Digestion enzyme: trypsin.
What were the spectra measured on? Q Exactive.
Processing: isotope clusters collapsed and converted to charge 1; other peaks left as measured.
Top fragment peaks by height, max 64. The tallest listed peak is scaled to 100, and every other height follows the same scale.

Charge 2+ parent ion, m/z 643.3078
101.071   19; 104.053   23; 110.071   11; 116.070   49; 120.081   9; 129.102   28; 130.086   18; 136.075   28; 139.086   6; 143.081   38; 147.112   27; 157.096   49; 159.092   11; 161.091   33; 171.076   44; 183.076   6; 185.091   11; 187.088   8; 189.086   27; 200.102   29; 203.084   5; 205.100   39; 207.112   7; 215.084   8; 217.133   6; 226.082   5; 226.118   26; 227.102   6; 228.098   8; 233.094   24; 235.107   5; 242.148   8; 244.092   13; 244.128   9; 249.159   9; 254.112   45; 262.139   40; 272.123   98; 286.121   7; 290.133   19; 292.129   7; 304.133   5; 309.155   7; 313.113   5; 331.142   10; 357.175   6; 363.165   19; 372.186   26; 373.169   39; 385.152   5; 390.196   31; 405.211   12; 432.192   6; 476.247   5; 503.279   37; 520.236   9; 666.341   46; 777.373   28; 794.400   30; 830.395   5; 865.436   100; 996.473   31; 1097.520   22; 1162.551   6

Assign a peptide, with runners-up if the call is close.
STTMAQYLQDK, very high

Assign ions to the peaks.
865.436  y7
272.123  b3-H2O
666.341  y5
171.076  b2-H2O
262.139  y2
205.100  TM-CO internal
373.169  y3-NH3
503.279  y4
161.091  a2
996.473  y8
390.196  y3
794.400  y6
200.102  AQ internal
136.075  Imm-Y
129.102  y1-H2O
777.373  y6-NH3
189.086  b2
147.112  y1
372.186  y3-H2O
233.094  TM internal
104.053  Imm-M
1097.520  y9
290.133  b3
363.165  AQY internal
101.071  Imm-Q
130.086  y1-NH3
244.092  QD internal
405.211  QYL internal
331.142  MAQ internal
520.236  YLQD internal
244.128  y2-H2O
242.148  LQ internal
215.084  TM-H2O internal
286.121  TMA-H2O internal
292.129  QY internal
357.175  LQD internal
203.084  MA internal
476.247  AQYL internal
304.133  TMA internal

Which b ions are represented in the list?
b2 and b3.

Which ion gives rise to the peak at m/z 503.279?
m/z 503.279 corresponds to y4, i.e. the last 4 residues (LQDK), charge 1+.